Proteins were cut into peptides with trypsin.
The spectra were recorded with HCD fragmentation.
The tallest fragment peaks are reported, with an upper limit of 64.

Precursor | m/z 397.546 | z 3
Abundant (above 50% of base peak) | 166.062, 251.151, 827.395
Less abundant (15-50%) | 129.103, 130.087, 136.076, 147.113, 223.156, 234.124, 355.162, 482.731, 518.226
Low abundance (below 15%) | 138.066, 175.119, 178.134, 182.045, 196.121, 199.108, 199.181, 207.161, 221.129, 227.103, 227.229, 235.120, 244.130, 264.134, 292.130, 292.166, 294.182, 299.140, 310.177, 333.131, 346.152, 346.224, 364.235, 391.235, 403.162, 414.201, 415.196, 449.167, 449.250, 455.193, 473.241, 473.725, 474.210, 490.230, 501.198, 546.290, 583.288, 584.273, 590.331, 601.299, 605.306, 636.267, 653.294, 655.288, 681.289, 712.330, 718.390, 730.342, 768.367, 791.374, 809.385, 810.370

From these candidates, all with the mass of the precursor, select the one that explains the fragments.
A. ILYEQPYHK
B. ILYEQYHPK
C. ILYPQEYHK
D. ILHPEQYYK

Best fit: D
In terms of matched b and y ions, the counts are 2 for A, 2 for B, 2 for C and 11 for D.

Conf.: confident
Marked peaks: y1-H2O at 129.103, y1-NH3 at 130.087, imm Y at 136.076, y1 at 147.113, int(PE-CO) at 199.108, a2 at 199.181, int(LH-CO) at 223.156, int(PE) at 227.103, int(HP) at 235.120, int(LH) at 251.151, int(QY-CO) at 264.134, int(QY) at 292.130, y2-H2O at 292.166, y2 at 310.177, b3-H2O at 346.224, int(PEQ) at 355.162, b3 at 364.235, y6^2+ at 414.201, int(QYY) at 455.193, y3 at 473.241, y7-H2O^2+ at 473.725, y7^2+ at 482.731, int(PEQY) at 518.226, y4-H2O at 583.288, y4-NH3 at 584.273, b5 at 590.331, y4 at 601.299, int(PEQYY) at 681.289, y5-H2O at 712.330, b6 at 718.390, y5 at 730.342, y6-H2O at 809.385, y6-NH3 at 810.370, y6 at 827.395